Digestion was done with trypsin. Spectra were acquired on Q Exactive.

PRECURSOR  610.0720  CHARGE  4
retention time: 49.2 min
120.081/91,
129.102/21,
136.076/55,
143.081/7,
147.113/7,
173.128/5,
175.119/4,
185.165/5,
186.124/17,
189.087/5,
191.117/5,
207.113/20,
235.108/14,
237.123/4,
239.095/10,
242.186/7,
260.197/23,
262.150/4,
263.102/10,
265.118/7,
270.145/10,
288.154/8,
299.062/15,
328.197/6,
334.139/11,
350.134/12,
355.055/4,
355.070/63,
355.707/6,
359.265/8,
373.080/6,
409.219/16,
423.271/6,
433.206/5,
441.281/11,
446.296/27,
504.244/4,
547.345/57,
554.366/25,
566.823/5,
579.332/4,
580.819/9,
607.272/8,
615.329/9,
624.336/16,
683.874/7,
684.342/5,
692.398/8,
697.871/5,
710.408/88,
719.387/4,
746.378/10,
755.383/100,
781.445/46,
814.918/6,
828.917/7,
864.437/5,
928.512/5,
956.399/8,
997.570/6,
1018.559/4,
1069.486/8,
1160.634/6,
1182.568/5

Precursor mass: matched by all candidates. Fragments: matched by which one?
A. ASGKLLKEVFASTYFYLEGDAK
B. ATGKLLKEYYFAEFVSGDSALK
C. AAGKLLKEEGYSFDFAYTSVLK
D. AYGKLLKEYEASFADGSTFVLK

AAGKLLKEEGYSFDFAYTSVLK, option C. How many b and y ions does each candidate match? 1 for A, 2 for B, 21 for C and 4 for D.

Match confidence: 0.99
Identified fragments:
y1: 147.113
y2: 260.197
y3: 359.265
y4: 446.296
y5: 547.345
y6: 710.408
y6++: 355.707
y7: 781.445
y8: 928.512
b2: 143.081
b4: 328.197
b5: 441.281
b6: 554.366
b10: 997.570
b11: 1160.634
b11++: 580.819
b12++: 624.336
b13++: 697.871
b14++: 755.383
b15++: 828.917
b16++: 864.437
y1-H2O: 129.102
y2-H2O: 242.186
y6-H2O: 692.398
b5-H2O: 423.271
b12-H2O++: 615.329
b14-H2O++: 746.378
internal GK: 186.124
internal TS: 189.087
internal SF-CO: 207.113
internal SF: 235.108
internal YT-CO: 237.123
internal FD: 263.102
internal YT: 265.118
internal TSV-H2O: 270.145
internal TSV: 288.154
internal DFA: 334.139
internal EGY: 350.134
imm F: 120.081
imm Y: 136.076